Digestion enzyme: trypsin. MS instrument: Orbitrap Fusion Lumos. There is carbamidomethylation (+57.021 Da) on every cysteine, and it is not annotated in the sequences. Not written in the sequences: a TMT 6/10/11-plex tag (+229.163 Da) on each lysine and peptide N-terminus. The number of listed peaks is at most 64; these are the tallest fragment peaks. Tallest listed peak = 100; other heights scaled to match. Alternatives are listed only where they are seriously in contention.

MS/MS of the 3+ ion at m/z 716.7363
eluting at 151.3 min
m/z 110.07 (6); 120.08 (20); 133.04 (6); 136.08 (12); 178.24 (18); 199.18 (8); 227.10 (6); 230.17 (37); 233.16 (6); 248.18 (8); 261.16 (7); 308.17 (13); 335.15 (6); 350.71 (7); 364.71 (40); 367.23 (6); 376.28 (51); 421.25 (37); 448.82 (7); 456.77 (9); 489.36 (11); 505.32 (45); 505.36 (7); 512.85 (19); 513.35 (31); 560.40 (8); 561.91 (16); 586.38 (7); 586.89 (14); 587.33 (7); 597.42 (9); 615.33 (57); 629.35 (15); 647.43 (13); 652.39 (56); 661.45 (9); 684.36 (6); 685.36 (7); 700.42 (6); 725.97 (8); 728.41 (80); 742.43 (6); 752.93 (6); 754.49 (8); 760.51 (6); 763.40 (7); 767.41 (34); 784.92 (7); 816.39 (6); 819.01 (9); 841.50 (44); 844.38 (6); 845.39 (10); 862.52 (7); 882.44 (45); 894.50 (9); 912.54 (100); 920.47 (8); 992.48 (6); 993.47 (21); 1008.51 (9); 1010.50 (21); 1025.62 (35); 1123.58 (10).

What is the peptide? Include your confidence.
EQQILALLQDN(+0.98)FEK
Conf.: firm

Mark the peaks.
{"912.54": "b6", "728.41": "b4", "615.33": "b3", "652.39": "y3", "376.28": "y1", "505.32": "y2", "882.44": "y5", "841.50": "b5", "230.17": "cleaved tag", "1025.62": "b7", "767.41": "y4", "1010.50": "y6", "993.47": "y6-NH3", "120.08": "immonium F", "1123.58": "y7", "587.33": "a3", "700.42": "a4", "992.48": "y6-H2O"}

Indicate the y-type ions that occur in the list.
y1, y2, y3, y4, y5, y6 and y7.

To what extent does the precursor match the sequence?
The m/z should be 716.7366 in theory, so the error is -0.4 ppm.

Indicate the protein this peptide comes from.
Endoribonuclease LACTB2 (LACTB2, A0ABI7W6X0), residues 221 to 234.